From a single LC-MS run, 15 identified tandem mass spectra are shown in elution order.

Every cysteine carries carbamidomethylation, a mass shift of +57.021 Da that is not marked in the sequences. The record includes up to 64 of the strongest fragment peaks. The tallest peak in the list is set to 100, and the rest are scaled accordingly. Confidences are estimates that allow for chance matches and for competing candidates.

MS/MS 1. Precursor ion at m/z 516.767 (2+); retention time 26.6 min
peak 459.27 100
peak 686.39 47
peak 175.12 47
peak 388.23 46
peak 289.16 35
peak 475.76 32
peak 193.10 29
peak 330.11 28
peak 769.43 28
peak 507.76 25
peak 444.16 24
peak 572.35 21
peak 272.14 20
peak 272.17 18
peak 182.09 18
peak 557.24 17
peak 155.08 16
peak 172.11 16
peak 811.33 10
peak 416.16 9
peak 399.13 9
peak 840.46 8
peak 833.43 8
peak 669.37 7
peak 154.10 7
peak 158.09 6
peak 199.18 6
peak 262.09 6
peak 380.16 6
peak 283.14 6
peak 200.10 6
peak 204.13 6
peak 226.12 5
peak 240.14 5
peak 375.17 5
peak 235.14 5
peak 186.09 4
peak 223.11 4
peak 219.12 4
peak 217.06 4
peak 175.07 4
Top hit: QAM[+15.9949]NLAVNR - very strong, 99%
Mods: oxidation on M3 | Molecular formula: C41H73N15O14S | Theoretical neutral mass: 1031.5182 Da
Labelled peaks:
ion	m/z
y1 +R	175.12
y2 +N	289.16
y3 +V	388.23
y4 +A	459.27
y5 +L	572.35
y6 +N	686.39
y7 +M[+15.9949]	833.43
b2 +QA	200.10
y1-17	158.09
y2-17	272.14
y6-17	669.37
y7-64	769.43
b2-18	182.09
b3-64	283.14
b3-17	330.11
b4-17	444.16
b5-17	557.24
a2	172.11
precursor-18^2	507.76
int. M[+15.9949]N	262.09

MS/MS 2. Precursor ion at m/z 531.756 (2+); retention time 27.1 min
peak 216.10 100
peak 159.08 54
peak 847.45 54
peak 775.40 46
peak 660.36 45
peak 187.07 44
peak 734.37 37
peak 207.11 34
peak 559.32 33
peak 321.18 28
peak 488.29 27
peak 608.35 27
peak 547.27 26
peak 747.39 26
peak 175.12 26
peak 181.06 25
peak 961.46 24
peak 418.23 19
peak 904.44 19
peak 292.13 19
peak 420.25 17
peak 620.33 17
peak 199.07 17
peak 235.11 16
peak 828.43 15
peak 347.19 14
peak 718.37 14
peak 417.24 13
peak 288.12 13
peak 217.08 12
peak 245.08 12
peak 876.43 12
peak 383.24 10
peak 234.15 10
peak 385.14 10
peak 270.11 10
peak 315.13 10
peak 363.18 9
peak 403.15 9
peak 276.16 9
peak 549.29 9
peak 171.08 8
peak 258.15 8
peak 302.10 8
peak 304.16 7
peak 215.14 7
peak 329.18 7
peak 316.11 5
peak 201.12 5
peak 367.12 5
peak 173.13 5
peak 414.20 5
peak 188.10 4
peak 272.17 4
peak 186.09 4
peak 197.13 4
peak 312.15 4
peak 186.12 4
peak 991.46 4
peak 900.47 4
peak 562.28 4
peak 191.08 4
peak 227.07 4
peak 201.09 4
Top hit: TGEDTAAIER - very strong, 99%
Mods: none | Molecular formula: C42H71N13O19 | Theoretical neutral mass: 1061.4989 Da
Labelled peaks:
ion	m/z
y1 +R	175.12
y2 +E	304.16
y3 +I	417.24
y4 +A	488.29
y5 +A	559.32
y6 +T	660.36
y7 +D	775.40
y8 +E	904.44
y9 +G	961.46
b2 +TG	159.08
b3 +E	288.12
b4 +D	403.15
b3-18	270.11
b4-18	385.14
int. GED	302.10

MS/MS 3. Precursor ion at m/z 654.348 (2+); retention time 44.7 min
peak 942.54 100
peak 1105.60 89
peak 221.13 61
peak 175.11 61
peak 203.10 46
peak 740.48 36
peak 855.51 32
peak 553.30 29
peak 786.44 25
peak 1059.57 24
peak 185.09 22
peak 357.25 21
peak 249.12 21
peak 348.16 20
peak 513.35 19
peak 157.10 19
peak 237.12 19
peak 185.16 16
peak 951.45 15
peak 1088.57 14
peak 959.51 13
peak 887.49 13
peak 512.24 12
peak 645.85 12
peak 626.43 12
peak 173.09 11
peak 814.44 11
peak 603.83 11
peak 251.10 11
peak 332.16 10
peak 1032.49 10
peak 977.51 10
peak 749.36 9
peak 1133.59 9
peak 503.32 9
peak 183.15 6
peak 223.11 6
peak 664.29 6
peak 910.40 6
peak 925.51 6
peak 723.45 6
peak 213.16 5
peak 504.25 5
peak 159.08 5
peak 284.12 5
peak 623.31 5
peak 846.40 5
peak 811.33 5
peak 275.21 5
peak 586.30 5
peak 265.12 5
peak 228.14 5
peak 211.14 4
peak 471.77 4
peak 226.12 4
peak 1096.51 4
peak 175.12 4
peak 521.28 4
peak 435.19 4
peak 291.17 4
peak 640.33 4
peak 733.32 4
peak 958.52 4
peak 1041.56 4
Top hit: TFTATPADIDKK - very strong, 99%
Mods: none | Molecular formula: C58H94N14O20 | Theoretical neutral mass: 1306.6769 Da
Labelled peaks:
ion	m/z
y2 +KK	275.21
y4 +ID	503.32
y7 +PAD	786.44
y8 +T	887.49
y9 +A	958.52
y10 +T	1059.57
y11^2 +F	603.83
b2 +TF	249.12
y10-18	1041.56
y10-18^2	521.28
b3-18	332.16
b5-18	504.25
a2	221.13

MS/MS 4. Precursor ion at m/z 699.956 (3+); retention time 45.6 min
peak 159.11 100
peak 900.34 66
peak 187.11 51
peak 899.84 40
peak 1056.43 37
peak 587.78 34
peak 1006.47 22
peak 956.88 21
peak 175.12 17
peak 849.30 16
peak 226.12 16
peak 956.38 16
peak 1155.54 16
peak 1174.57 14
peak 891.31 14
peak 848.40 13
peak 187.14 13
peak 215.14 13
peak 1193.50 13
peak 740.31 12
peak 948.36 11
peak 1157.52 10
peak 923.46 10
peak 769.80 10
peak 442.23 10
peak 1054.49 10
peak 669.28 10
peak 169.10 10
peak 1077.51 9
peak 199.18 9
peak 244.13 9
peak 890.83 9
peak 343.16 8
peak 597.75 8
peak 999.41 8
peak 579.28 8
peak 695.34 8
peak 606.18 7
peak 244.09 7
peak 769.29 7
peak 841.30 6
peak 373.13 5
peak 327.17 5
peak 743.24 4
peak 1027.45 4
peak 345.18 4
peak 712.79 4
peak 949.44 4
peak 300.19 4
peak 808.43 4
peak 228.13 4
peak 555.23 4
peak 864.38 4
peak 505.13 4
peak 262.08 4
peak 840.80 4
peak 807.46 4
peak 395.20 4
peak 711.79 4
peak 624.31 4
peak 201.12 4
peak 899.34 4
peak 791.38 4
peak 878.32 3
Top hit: SVITCDNDHGVCANCYGR - very strong, 99%
Mods: only the fixed ones | Molecular formula: C82H128N28O31S3 | Theoretical neutral mass: 2096.8462 Da
Labelled peaks:
ion	m/z
y1 +R	175.12
y3 +YG	395.20
y4 +C	555.23
y5 +N	669.28
y6 +A	740.31
y7 +C	900.34
y8 +V	999.41
y9 +G	1056.43
y10 +H	1193.50
y12^2 +ND	711.79
y13^2 +D	769.29
y14^2 +C	849.30
y15^2 +T	899.84
y16^2 +I	956.38
b2 +SV	187.11
b3 +I	300.19
y14-17^2	840.80
y15-18^2	890.83
y15-17^2	891.31
b2-18	169.10
a2	159.11
int. IT-28	187.14
int. IT	215.14
int. TC	262.08
int. CDND	505.13
y13^2 13C	769.80
y14-17^2 13C	841.30
y16^2 13C	956.88

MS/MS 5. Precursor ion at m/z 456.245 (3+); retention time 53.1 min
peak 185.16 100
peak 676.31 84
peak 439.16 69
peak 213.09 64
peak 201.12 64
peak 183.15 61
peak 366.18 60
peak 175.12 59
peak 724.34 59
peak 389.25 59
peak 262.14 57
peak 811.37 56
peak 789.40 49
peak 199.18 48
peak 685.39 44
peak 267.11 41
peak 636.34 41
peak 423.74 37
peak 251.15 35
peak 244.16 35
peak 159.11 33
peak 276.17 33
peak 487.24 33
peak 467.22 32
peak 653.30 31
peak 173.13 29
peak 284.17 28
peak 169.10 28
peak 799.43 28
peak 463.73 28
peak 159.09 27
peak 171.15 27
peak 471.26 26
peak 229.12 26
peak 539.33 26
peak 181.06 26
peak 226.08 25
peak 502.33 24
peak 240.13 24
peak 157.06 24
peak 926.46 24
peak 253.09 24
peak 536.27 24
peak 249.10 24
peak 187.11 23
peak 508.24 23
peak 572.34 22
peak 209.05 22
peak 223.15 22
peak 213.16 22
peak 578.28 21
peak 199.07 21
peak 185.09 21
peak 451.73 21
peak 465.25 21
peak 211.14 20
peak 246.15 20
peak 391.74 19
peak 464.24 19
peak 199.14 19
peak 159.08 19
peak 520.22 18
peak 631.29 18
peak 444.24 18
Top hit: IVVEHLGVEEDK - very strong, 99%
Mods: none | Molecular formula: C60H99N15O21 | Theoretical neutral mass: 1365.7140 Da
Labelled peaks:
ion	m/z
y2 +DK	262.14
y4 +EE	520.22
y6 +GV	676.31
y7 +L	789.40
y8 +H	926.46
y8^2	463.73
b2 +IV	213.16
a2	185.16

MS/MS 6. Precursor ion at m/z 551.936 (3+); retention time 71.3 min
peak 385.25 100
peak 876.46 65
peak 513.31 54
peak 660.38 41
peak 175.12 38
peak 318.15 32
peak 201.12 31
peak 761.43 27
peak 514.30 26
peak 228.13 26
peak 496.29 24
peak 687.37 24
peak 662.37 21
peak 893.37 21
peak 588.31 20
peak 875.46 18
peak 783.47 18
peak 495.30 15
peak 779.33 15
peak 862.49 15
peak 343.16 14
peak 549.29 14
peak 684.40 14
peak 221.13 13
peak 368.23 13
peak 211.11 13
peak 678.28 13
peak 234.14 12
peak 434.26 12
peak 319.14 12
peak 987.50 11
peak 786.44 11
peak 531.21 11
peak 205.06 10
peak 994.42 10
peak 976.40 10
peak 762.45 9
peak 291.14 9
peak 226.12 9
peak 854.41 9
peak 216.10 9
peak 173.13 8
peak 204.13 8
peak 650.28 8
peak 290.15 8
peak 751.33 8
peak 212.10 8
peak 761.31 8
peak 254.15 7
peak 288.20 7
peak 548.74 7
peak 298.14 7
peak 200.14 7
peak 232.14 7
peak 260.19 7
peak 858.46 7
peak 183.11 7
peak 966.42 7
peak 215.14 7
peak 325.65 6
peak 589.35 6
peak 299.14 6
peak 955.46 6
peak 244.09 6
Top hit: GSDRDFTNTFQPLR - very strong, 99%
Mods: none | Molecular formula: C71H108N22O24 | Theoretical neutral mass: 1652.7907 Da
Labelled peaks:
ion	m/z
y1 +R	175.12
y2 +L	288.20
y3 +P	385.25
y4 +Q	513.31
y5 +F	660.38
y6 +T	761.43
y7 +N	875.46
b5	531.21
b6 +F	678.28
b7 +T	779.33
b8 +N	893.37
b9 +T	994.42
y3-17	368.23
y4-18	495.30
y4-17	496.29
b7-18	761.31
b9-18	976.40
a6	650.28
a7	751.33
a9	966.42
int. TN	216.10
int. QP	226.12

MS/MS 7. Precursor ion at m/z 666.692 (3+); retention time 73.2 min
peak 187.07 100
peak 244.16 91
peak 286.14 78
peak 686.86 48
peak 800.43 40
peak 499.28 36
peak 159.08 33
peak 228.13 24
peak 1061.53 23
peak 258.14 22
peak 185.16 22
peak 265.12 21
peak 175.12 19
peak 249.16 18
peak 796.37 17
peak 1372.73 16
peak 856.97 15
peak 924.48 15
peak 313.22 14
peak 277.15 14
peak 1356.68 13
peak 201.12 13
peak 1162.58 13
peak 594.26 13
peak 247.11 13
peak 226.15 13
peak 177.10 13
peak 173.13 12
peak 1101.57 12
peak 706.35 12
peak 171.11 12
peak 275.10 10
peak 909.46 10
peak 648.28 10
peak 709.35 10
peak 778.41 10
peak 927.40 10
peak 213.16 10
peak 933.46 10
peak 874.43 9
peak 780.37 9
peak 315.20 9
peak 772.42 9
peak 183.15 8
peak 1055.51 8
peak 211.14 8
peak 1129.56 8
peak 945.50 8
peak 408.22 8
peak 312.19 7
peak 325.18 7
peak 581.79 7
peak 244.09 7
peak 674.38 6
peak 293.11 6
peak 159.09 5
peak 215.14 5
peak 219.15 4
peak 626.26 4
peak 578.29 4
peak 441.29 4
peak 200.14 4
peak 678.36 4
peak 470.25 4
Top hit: GEVLGGLPLTHEQPAPSAPK - very strong, 99%
Mods: none | Molecular formula: C89H144N24O28 | Theoretical neutral mass: 1997.0582 Da
Labelled peaks:
ion	m/z
y2 +PK	244.16
y3 +A	315.20
y5 +PS	499.28
y9	924.48
y10 +H	1061.53
y11 +T	1162.58
y11^2	581.79
y13^2 +PL	686.86
y16^2 +GGL	800.43
y17^2 +L	856.97
b2 +GE	187.07
b3 +V	286.14
y2-18	226.15
y6-17^2	277.15
y7-18^2	325.18
y8-17	778.41
a2	159.08
a3	258.14
int. LG	171.11
int. LP-28	183.15
int. VL-28	185.16
int. LP	211.14
int. VL	213.16
int. LT	215.14
int. LGG	228.13
int. PLT	312.19
int. PLTHE	578.29
int. PLTHEQ	706.35

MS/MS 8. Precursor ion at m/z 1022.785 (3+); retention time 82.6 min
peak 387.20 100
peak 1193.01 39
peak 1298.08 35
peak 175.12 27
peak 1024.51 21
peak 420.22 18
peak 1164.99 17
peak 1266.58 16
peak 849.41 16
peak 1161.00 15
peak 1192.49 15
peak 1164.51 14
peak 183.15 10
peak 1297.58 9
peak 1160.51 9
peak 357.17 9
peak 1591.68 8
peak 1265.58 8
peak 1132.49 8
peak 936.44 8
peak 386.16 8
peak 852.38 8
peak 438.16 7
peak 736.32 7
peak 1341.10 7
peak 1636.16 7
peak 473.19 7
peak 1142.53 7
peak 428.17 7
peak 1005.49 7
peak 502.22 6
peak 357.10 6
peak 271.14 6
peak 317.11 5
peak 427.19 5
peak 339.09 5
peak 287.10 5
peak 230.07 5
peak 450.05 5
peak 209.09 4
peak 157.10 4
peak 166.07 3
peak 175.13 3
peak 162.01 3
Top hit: VGNDSPIGPANQYYHAEM[+15.9949]EQLAYDPDR - strong, 90%
Mods: oxidation on M18 | Molecular formula: C132H192N36O47S | Theoretical neutral mass: 3065.3461 Da
Labelled peaks:
ion	m/z
y1 +R	175.12
y3 +PD	387.20
y4 +D	502.22
y6 +AY	736.32
y7 +L	849.41
y22^2	1297.58
y23^2 +S	1341.10
b2 +VG	157.10
b3 +N	271.14
b4 +D	386.16
b5 +S	473.19
y22-64^2	1265.58
b22-17^2	1193.01
int. ND	230.07
int. GND	287.10
int. NDS	317.11

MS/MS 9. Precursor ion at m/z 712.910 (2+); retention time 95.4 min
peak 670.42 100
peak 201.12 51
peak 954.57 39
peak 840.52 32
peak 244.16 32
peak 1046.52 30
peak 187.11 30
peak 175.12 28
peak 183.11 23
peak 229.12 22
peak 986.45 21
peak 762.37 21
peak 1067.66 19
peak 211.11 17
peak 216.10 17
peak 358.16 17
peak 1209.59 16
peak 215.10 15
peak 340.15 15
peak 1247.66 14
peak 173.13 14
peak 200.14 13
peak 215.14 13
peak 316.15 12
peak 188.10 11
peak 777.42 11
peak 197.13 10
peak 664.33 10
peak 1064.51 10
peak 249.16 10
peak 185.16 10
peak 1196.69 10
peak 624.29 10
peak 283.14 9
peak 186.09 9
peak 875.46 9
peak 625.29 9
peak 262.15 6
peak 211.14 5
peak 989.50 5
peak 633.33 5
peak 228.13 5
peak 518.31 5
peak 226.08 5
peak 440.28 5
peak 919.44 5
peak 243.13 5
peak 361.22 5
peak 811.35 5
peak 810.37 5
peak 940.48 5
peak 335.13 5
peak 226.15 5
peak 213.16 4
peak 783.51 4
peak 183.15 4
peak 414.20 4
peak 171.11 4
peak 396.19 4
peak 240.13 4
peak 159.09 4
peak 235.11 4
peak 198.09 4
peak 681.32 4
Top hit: EVELNGIPLVVSR - very strong, 99%
Mods: none | Molecular formula: C63H109N17O20 | Theoretical neutral mass: 1423.8035 Da
Labelled peaks:
ion	m/z
y1 +R	175.12
y2 +S	262.15
y3 +V	361.22
y6 +PLV	670.42
y7 +I	783.51
y8 +G	840.52
y9 +N	954.57
y10 +L	1067.66
y11 +E	1196.69
b2 +EV	229.12
b3 +E	358.16
b2-18	211.11
b3-18	340.15
b6-18	624.29
b6-17	625.29
a2	201.12
int. GI	171.11
int. IP-28	183.15
int. LV-28	185.16
int. VS	187.11
int. LN-28	200.14
int. IP	211.14
int. LV	213.16
int. EL-28	215.14
int. LN	228.13
int. EL	243.13
int. ELNG	414.20

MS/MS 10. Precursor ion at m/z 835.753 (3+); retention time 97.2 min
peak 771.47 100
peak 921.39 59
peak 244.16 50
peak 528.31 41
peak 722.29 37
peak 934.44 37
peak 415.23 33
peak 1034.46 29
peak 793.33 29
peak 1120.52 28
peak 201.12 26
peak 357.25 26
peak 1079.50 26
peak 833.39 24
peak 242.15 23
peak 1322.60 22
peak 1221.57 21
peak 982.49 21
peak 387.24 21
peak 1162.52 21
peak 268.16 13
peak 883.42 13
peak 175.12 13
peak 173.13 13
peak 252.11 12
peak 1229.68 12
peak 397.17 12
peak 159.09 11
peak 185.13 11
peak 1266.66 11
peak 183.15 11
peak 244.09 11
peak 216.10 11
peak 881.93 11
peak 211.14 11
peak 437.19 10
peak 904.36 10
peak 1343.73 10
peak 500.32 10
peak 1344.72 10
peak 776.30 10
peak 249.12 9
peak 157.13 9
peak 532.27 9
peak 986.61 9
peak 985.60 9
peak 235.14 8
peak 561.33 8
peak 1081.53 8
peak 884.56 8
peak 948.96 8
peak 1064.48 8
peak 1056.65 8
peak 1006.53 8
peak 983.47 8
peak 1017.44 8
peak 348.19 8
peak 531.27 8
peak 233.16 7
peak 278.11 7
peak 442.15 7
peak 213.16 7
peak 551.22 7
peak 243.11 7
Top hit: HNANGGGNAQLQDGDATIPLGFLPK - very strong, 99%
Mods: none | Molecular formula: C108H169N33O36 | Theoretical neutral mass: 2504.2408 Da
Labelled peaks:
ion	m/z
y2 +PK	244.16
y3 +L	357.25
y5 +GF	561.33
y7 +PL	771.47
y8 +I	884.56
y9 +T	985.60
y10 +A	1056.65
y13 +DGD	1343.73
y20^2	1006.53
b2 +HN	252.11
b4 +AN	437.19
b6 +GG	551.22
b8 +GN	722.29
b9 +A	793.33
b9^2	397.17
b10 +Q	921.39
b11 +L	1034.46
b12 +Q	1162.52
b9-17	776.30
b10-17	904.36
b11-17	1017.44
int. IP-28	183.15
int. IP	211.14
int. QD-28	216.10
int. QL	242.15
int. ANG	243.11
int. QD	244.09
int. PLG	268.16
int. PLGF	415.23
int. PLGFL	528.31
y9 13C	986.61

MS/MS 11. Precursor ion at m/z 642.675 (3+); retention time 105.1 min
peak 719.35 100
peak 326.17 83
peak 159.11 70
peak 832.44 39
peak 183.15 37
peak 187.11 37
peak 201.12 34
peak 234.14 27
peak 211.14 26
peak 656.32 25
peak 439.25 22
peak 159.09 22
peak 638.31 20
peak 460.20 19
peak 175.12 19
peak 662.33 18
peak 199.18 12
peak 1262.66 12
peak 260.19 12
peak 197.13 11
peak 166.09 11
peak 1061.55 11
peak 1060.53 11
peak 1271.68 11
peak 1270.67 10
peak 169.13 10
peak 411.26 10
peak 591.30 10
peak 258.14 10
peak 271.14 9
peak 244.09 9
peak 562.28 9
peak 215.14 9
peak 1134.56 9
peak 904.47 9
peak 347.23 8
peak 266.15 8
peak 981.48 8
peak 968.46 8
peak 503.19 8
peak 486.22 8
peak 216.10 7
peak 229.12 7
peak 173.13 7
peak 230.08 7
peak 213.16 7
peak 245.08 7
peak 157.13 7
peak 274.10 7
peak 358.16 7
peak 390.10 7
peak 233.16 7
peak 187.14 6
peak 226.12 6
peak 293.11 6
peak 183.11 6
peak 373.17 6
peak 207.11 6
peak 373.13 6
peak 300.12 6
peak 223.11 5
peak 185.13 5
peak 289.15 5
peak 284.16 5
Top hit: SVADSPVPIDIIGADELSK - very strong, 99%
Mods: none | Molecular formula: C84H140N20O31 | Theoretical neutral mass: 1924.9993 Da
Labelled peaks:
ion	m/z
y2 +SK	234.14
y3 +L	347.23
y5 +DE	591.30
y6 +A	662.33
y7 +G	719.35
y8 +I	832.44
y10 +DI	1060.53
y12 +PI	1270.67
b2 +SV	187.11
b3 +A	258.14
b4 +D	373.17
b5 +S	460.20
b7 +PV	656.32
b10 +PID	981.48
b7-18	638.31
a2	159.11
int. PV-28	169.13
int. LS-28	173.13
int. LS-18	183.11
int. PI-28	183.15
int. PV	197.13
int. LS	201.12
int. PI	211.14
int. ID	229.12
int. GAD	244.09
int. DE	245.08
int. SPV-18	266.15
int. ADS	274.10
int. SPV	284.16
int. DSP	300.12
int. PID	326.17
int. DEL	358.16
int. GADE	373.13
int. PIDI	439.25
y12 13C	1271.68

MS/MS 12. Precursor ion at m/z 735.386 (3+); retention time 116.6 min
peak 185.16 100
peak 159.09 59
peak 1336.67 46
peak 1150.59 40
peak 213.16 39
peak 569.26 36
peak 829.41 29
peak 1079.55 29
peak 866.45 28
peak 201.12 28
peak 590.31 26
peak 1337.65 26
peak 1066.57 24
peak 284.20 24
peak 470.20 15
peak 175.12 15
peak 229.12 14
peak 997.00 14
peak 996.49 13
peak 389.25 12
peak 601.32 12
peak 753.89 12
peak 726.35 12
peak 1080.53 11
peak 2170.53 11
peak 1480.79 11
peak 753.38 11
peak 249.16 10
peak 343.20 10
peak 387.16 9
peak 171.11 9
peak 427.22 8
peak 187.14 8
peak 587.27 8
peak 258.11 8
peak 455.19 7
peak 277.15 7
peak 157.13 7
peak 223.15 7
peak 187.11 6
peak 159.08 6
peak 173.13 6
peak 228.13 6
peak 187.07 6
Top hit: VIAADIDAVWAHLNNPDTLR - strong, 90%
Mods: none | Molecular formula: C98H154N28O30 | Theoretical neutral mass: 2203.1386 Da
Labelled peaks:
ion	m/z
y1 +R	175.12
y3 +TL	389.25
y7	829.41
y9 +HL	1079.55
y10 +A	1150.59
y11 +W	1336.67
y13^2 +AV	753.89
y18^2	996.49
b2 +VI	213.16
b3 +A	284.20
a2	185.16
int. AV	171.11
int. AD	187.07
int. DI-28	201.12
int. LN	228.13
int. DI	229.12
int. AAD	258.11
int. PDTL	427.22
imm(W)	159.09

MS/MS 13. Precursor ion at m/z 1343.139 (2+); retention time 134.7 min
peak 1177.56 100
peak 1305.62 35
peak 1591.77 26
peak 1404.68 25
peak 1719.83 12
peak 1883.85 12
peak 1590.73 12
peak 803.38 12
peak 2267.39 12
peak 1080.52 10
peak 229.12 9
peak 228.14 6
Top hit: DIIFENAYEWVQPGASSFGVNWR - strong, 90%
Mods: none | Molecular formula: C125H173N31O36 | Theoretical neutral mass: 2684.2660 Da
Labelled peaks:
ion	m/z
y10	1080.52
y11 +P	1177.56
y12 +Q	1305.62
y13 +V	1404.68
y15 +EW	1719.83
b2 +DI	229.12
b7	803.38

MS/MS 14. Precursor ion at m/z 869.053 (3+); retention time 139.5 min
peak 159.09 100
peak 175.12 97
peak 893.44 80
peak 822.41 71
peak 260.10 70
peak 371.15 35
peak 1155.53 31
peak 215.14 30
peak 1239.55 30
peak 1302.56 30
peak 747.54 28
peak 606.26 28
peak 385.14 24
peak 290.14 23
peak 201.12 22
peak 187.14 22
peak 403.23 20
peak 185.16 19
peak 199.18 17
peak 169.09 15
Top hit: MQTSWPASDIWM[+15.9949]DFAQQYIDR - strong, 90%
Mods: oxidation on M12 | Molecular formula: C116H165N29O36S2 | Theoretical neutral mass: 2604.1413 Da
Labelled peaks:
ion	m/z
y1 +R	175.12
y2 +D	290.14
y3 +I	403.23
y6 +QQY	822.41
y7 +A	893.44
y9 +DF	1155.53
y10 +M[+15.9949]	1302.56
b2 +MQ	260.10
int. PA	169.09
int. PASD	371.15
imm(W)	159.09

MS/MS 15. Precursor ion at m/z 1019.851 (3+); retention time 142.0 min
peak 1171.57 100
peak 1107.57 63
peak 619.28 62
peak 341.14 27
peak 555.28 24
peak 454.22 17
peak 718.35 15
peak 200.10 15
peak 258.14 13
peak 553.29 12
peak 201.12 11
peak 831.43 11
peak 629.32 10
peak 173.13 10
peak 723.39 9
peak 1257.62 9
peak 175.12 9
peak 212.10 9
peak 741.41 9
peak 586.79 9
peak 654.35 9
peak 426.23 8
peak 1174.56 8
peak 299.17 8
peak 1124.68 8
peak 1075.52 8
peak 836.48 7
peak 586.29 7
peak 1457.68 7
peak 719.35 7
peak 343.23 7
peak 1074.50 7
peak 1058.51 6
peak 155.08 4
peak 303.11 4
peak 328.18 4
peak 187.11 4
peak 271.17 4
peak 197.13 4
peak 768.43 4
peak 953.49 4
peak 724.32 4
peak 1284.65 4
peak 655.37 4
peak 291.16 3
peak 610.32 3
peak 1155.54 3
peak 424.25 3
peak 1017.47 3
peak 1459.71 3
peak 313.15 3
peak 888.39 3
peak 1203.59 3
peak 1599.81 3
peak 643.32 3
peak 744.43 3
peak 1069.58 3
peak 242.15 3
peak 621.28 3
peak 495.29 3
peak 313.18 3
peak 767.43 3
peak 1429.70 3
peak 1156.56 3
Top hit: TVGLAADLLQSMGMSVAQLPGGEIVPAM[+15.9949]ER - strong, 90%
Mods: oxidation on M28 | Molecular formula: C130H221N35O43S3 | Theoretical neutral mass: 3056.5345 Da
Labelled peaks:
ion	m/z
y1 +R	175.12
y5	619.28
y6 +V	718.35
y7 +I	831.43
y11	1171.57
y11^2	586.29
y12 +L	1284.65
b2 +TV	201.12
b3 +G	258.14
b8	741.41
b11 +LQS	1069.58
y5-64	555.28
y6-64	654.35
y7-64	767.43
y9-64	953.49
y11-64	1107.57
b5-18	424.25
b6-18	495.29
b7-18	610.32
b8-18	723.39
b9-18	836.48
b15-18	1457.68
a2	173.13
int. PG	155.08
int. SV	187.11
int. VP	197.13
int. AQ	200.10
int. PGG	212.10
int. LQ	242.15
int. VAQ	299.17
int. AQL	313.18
int. PGGE	341.14
int. PGGEI	454.22
int. PGGEIV	553.29
y11^2 13C	586.79

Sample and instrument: Proteins were cut into peptides with trypsin. Data were collected on Q Exactive.